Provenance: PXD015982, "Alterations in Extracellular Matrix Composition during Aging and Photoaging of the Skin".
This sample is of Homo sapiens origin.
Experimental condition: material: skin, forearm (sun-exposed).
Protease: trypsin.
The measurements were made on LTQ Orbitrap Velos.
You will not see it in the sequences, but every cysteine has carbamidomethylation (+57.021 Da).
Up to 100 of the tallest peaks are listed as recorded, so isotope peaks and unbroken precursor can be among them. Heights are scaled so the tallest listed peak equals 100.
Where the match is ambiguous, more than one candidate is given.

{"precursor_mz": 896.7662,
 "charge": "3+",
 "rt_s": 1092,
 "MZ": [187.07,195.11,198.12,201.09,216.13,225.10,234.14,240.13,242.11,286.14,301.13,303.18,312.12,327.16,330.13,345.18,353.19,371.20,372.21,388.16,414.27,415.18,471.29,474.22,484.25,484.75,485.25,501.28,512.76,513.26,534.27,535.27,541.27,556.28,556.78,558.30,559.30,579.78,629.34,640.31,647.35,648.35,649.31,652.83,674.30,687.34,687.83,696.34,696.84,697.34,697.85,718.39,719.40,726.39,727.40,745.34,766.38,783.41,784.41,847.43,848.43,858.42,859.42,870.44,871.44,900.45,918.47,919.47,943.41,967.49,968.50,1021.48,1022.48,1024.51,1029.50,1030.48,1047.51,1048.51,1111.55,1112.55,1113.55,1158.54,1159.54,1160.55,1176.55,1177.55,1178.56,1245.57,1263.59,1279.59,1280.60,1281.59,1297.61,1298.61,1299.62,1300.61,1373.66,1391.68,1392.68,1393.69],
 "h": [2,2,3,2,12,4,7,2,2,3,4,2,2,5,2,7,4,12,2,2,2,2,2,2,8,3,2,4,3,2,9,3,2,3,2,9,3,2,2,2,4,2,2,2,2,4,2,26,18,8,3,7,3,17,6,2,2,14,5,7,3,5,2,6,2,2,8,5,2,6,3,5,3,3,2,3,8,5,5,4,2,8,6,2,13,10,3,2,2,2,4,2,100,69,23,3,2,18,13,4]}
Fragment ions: nothing assigned
What it could be: no reliable match
Precursor neutral mass: 2687.277 Da